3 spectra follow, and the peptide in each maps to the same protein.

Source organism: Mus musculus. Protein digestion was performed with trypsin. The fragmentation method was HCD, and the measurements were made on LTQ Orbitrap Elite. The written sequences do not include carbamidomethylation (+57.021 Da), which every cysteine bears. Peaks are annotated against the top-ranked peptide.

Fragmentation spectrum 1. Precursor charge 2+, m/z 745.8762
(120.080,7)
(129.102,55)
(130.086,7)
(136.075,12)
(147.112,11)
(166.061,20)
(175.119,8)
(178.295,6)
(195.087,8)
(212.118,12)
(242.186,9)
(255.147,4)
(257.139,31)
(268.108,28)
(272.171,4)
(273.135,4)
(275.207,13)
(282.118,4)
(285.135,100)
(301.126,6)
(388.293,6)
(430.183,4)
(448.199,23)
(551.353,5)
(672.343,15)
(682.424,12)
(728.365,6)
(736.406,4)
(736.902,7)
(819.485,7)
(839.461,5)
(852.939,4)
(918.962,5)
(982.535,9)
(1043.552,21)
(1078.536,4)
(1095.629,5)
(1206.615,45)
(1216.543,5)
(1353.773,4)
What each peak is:
y1: 147.112
y2: 275.207
y3: 388.293
y4: 551.353
y7: 839.461
y9: 1043.552
y10: 1206.615
y11^2: 672.343
b2: 285.135
b3: 448.199
b10: 1216.543
y1-18: 129.102
y1-17: 130.086
b3-18: 430.183
a2: 257.139
int. LK: 242.186
immonium F: 120.080
immonium Y: 136.075
Proposed peptides:
1. FHYGFNSSYLKK [secure]
Likely also present: HGSIIYHPSLLPR [z=2] - y1 175.119, b2 195.087, y2 272.171, b3 282.118, y6 682.424, y7 819.485, y9 1095.629

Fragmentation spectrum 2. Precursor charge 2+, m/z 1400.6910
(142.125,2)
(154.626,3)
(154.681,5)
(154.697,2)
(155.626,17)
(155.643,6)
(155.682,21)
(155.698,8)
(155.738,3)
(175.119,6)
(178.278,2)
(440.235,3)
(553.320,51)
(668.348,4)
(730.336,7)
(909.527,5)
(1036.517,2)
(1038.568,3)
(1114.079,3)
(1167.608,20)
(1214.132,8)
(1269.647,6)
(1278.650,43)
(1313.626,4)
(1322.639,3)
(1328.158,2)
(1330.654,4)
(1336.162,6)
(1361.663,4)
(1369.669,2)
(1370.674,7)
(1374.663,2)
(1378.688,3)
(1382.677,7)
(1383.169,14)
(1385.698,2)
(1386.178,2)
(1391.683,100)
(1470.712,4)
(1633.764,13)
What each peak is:
y1: 175.119
y3: 440.235
y4: 553.320
y5: 668.348
y7: 909.527
y8: 1038.568
y9: 1167.608
y11: 1369.669
y12: 1470.712
y18^2: 1114.079
y20^2: 1214.132
y21^2: 1278.650
y22^2: 1336.162
b6: 730.336
b11: 1330.654
b14: 1633.764
b22^2: 1313.626
y21-18^2: 1269.647
prec-18^2: 1391.683
Proposed peptides:
1. EDESIRPFKVETSDEEIKDLHQR [secure]

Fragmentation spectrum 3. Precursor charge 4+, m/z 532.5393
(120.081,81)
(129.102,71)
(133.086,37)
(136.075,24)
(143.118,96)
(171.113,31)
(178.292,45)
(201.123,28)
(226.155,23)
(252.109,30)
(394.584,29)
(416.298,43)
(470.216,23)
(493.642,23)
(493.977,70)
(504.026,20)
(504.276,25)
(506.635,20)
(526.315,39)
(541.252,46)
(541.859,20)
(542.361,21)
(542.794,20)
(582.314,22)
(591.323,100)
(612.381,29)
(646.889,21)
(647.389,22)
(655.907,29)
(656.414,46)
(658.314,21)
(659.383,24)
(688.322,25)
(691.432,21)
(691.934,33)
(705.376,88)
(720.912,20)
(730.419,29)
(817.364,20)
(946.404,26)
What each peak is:
y3: 416.298
y5: 659.383
y6: 730.419
y10^3: 394.584
y17^4: 504.026
b3: 252.109
b5: 470.216
b6: 541.252
b7: 688.322
b8: 817.364
b9: 946.404
y1-18: 129.102
y11-18^2: 646.889
immonium F: 120.081
y17^4 13C: 504.276
y11-18^2 13C: 647.389
Proposed peptides:
1. GGHFAAFEEPKLLAQDIRK [secure]

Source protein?
Epoxide hydrolase 1 (Ephx1, Q9D379).

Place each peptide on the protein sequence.
EDESIRPFKVETSDEEIKDLHQR (44-66), FHYGFNSSYLKK (81-92), GGHFAAFEEPKLLAQDIRK (429-447).

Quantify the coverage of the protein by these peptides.
12% of the protein: 54 of 455 residues.